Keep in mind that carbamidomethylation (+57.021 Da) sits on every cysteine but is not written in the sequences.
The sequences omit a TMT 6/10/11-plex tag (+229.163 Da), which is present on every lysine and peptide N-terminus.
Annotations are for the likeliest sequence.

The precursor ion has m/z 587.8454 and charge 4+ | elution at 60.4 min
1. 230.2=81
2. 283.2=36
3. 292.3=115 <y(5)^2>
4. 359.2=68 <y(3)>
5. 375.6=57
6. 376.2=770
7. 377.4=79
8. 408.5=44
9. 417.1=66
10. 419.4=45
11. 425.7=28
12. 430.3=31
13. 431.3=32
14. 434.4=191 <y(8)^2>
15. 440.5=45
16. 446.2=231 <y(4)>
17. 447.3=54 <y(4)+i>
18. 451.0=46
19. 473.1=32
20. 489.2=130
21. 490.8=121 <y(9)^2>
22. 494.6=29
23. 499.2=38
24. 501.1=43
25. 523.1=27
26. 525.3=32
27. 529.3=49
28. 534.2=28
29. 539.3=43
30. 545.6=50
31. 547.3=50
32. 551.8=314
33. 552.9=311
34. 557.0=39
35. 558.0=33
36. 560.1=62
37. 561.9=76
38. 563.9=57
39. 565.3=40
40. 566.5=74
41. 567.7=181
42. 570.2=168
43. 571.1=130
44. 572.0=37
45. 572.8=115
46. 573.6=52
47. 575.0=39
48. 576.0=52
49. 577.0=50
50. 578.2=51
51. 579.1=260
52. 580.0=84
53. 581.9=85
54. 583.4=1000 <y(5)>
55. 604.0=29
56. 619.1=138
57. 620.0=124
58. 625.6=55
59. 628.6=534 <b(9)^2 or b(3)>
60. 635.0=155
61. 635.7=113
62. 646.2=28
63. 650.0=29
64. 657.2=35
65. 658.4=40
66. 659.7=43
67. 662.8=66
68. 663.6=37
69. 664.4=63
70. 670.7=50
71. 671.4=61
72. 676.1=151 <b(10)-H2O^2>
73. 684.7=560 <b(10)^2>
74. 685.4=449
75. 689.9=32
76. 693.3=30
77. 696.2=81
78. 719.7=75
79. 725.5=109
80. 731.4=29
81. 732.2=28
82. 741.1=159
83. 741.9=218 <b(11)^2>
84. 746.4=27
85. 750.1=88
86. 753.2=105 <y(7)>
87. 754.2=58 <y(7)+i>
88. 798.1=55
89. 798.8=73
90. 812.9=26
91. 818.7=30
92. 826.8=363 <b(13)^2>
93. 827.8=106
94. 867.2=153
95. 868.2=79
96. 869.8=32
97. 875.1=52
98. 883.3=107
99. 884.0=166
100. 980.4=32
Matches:
1) LREQTLSPTIINGLHSIAR	firm
PTMs: only the fixed ones
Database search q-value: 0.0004
Taxon: Mus musculus
Precursor neutral mass: 2347.352 Da

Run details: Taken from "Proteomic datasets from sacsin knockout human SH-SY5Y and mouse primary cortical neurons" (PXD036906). Source species: Mus musculus. The digest was prepared with trypsin. Which fragmentation method? CID. Fragments were measured at unit resolution, so match them within 0.5 m/z.